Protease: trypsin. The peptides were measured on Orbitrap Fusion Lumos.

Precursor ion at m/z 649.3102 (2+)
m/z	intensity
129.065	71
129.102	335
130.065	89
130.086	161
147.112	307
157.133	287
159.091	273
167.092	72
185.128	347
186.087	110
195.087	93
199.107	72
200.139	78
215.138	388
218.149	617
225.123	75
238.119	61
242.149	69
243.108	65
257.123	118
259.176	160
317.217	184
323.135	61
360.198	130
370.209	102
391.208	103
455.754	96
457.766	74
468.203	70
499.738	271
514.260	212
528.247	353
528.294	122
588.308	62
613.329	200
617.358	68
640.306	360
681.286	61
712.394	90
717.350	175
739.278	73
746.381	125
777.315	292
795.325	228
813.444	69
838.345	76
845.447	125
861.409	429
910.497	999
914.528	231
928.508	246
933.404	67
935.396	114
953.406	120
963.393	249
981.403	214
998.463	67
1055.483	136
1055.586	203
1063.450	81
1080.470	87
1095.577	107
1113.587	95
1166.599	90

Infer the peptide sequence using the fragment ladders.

For the precursor at m/z 649.3102 in charge state 2+, the neutral mass is 1296.606 Da.

Take water plus a proton (19.018) as the start and read the y series from the C-terminus:
y1 147.112: +128.094 = K
y2 218.149: +71.037 = A
y3 317.217: +99.068 = V
y 746.381: +429.164 = unidentified residues
y 861.409: +115.028 = D
y 998.463: +137.054 = H
y 1055.483: +57.020 = G
Delta mass, final y ion to intact peptide (MH+): 242.13 = a gap that may be E + L/I, or K + N (this step gives no order)

Here is the b series, read from the N-terminus and starting from a proton (1.007):
b 681.286: +680.279 = unidentified residues
b 795.325: +114.039 = N
b 981.403: +186.078 = W
b 1080.470: +99.067 = V
End of the b ladder to MH+ - H2O: 199.13 = a gap that may be A + K (this step gives no order)

Between the cleavages of b 681.286 and y 746.381, by the precursor mass: 129.05 = E

Putting the steps together: <gap 242.13>GHDENWVAK. This is not a full sequence.

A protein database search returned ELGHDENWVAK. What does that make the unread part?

EL accounts for the 242.13 gap (calc. 242.127).
Its calculated mass is 1296.610 Da, and the precursor gives 1296.606.

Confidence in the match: firm
Fragment matches:
y1-H2O 129.102
y1-NH3 130.086
y1 147.112
immonium W 159.091
GH-CO internal 167.092
GH internal 195.087
y2-H2O 200.139
a2 215.138
y2 218.149
b2-H2O 225.123
y3 317.217
y8++ 499.738
y9++ 528.247
precursor-H2O++ 640.306
b6 681.286
y6 746.381
b7-H2O 777.315
b7 795.325
y7 861.409
a8 953.406
b8-H2O 963.393
b8 981.403
y8 998.463
y9 1055.483
b9-NH3 1063.450
b9 1080.470